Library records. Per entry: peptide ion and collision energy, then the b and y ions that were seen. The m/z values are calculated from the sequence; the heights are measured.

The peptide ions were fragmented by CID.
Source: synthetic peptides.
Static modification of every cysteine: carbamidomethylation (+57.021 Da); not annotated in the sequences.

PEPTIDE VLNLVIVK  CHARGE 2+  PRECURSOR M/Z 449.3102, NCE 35
  147.113 = 40 "y1"
  213.160 = 310 "b2"
  246.181 = 30 "y2"
  327.203 = 70 "b3"
  343.234 = 20 "y6++"
  359.265 = 320 "y3"
  399.776 = 40 "y7++"
  440.287 = 260 "b4"
  458.334 = 80 "y4"
  539.355 = 110 "b5"
  571.418 = 110 "y5"
  652.439 = 40 "b6"
  685.461 = 1000 "y6"
  751.508 = 60 "b7"
  798.545 = 60 "y7"

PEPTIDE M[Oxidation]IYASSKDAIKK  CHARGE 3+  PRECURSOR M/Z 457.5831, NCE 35
  147.113 = 22 "y1"
  261.127 = 65 "b2"
  424.190 = 65 "b3"
  438.761 = 65 "y8++"
  474.280 = 109 "y9++"
  555.811 = 1000 "y10++"
  574.356 = 43 "y5"
  612.818 = 109 "b11++"

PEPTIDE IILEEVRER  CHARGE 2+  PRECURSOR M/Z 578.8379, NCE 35
  175.119 = 357 "y1"
  227.175 = 512 "b2"
  280.169 = 119 "y4++"
  304.162 = 190 "y2"
  340.259 = 71 "b3"
  344.690 = 214 "y5++"
  409.212 = 71 "y6++"
  460.263 = 71 "y3"
  465.754 = 726 "y7++"
  469.302 = 71 "b4"
  491.782 = 36 "b8++"
  522.296 = 381 "y8++"
  559.331 = 655 "y4"
  598.345 = 71 "b5"
  688.374 = 274 "y5"
  697.413 = 36 "b6"
  817.416 = 238 "y6"
  853.514 = 214 "b7"
  930.500 = 440 "y7"
  982.557 = 1000 "b8"

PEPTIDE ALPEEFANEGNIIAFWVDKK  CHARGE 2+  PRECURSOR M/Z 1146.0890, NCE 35
  390.235 = 20 "y3"
  489.303 = 50 "y4"
  617.353 = 20 "y10++"
  645.864 = 30 "y11++"
  675.382 = 120 "y5"
  758.372 = 30 "b7"
  767.407 = 20 "y13++"
  802.925 = 20 "y14++"
  822.451 = 80 "y6"
  872.415 = 30 "b8"
  876.459 = 60 "y15++"
  893.488 = 240 "y7"
  940.981 = 70 "y16++"
  1001.457 = 190 "b9"
  1005.502 = 20 "y17++"
  1006.572 = 180 "y8"
  1054.028 = 1000 "y18++"
  1058.479 = 60 "b10"
  1073.036 = 70 "b19++"
  1110.570 = 100 "y19++"
  1119.656 = 140 "y9"
  1172.522 = 30 "b11"
  1233.699 = 50 "y10"
  1285.606 = 80 "b12"
  1290.720 = 210 "y11"
  1398.690 = 90 "b13"
  1419.763 = 90 "y12"
  1469.727 = 40 "b14"
  1533.806 = 190 "y13"
  1604.843 = 110 "y14"
  1616.796 = 70 "b15"
  1751.911 = 90 "y15"
  1802.875 = 50 "b16"
  1880.954 = 20 "y16"
  1901.943 = 20 "b17"

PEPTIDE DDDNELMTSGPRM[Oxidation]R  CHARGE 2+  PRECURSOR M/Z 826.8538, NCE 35
  476.229 = 20 "y8++"
  532.771 = 130 "y9++"
  575.308 = 20 "y4"
  589.174 = 40 "b5"
  597.292 = 20 "y10++"
  632.330 = 30 "y5"
  654.313 = 1000 "y11++"
  702.258 = 80 "b6"
  711.827 = 830 "y12++"
  719.362 = 30 "y6"
  739.798 = 50 "b13++"
  769.340 = 910 "y13++"
  820.409 = 10 "y7"
  934.346 = 60 "b8"
  1331.553 = 30 "b12"
  1478.589 = 30 "b13"